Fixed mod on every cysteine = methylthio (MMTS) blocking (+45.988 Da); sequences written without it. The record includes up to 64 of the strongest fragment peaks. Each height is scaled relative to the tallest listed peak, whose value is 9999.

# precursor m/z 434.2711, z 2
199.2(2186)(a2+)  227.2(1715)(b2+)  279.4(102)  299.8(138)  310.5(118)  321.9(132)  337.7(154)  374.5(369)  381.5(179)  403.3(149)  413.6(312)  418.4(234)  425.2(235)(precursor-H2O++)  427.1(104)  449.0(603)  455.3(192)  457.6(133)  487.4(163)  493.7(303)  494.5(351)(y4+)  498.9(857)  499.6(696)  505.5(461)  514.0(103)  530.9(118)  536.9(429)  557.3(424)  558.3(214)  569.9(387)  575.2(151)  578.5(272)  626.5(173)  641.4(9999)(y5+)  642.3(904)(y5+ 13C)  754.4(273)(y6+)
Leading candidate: LLFLYAK 95%
Molecular formula: C45H70N8O9 | Theoretical neutral mass: 866.5266 Da | Mass error: +1.2 ppm | Share of listed intensity explained: 67% | Residues whose order the peaks leave open: L4-K7

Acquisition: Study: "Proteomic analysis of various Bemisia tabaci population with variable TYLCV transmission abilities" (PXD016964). Taxon: Bemisia tabaci. Sample conditions: material: whole adult insects; medium: cotton seedlings. Protease used: trypsin. Analysis was carried out on LTQ Orbitrap Velos. Expect fragment mass errors of up to 0.5 m/z.